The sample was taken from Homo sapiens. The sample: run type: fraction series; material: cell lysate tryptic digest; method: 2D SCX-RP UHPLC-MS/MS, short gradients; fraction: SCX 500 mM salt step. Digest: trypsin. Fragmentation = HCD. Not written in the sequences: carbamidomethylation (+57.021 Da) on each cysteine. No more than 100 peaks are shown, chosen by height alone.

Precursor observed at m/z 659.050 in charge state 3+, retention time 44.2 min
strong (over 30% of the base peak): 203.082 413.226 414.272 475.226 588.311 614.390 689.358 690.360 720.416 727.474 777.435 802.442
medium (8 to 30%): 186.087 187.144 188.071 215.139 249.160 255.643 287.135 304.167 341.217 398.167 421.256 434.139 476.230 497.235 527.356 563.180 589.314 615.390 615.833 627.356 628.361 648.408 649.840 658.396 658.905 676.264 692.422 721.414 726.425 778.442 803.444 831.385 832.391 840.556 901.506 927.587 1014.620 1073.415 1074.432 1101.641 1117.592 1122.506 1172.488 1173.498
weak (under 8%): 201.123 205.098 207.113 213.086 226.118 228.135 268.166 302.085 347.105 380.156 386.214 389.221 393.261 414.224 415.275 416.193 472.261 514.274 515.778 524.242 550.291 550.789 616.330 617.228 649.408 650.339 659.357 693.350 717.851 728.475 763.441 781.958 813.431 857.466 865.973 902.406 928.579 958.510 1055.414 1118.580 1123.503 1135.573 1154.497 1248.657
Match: RQQPPLGPSSSLLSLPGLK
Estimated confidence: 99%
Modifications: none | Cleavages seen: 13 of 18 | From protein: TBC1 domain family member 10B (TBC1D10B, Q4KMP7) | Protein's organism: Homo sapiens | Neutral mass: 1974.128 Da
Peak labels: 207.113 b3^2, 255.643 b4^2, 268.166 int. PLG, 304.167 b5^2, 389.221 b7^2, 413.226 b3, 414.272 y4, 415.275 y4 M+1, 472.261 b9-H2O^2, 515.778 b10-H2O^2, 527.356 y5, 614.390 y6, 615.390 y6 M+1, 615.833 b12-H2O^2, 616.330 b12-H2O^2 M+1, 692.422 a6, 720.416 b6, 721.414 b6 M+1, 727.474 y7, 728.475 y7 M+1, 777.435 b7, 778.442 b7 M+1, 781.958 y16^2, 840.556 y8, 857.466 b8-NH3, 901.506 y18-NH3^2, 927.587 y9, 1014.620 y10, 1101.641 y11, 1117.592 b11-H2O, 1135.573 b11, 1248.657 b12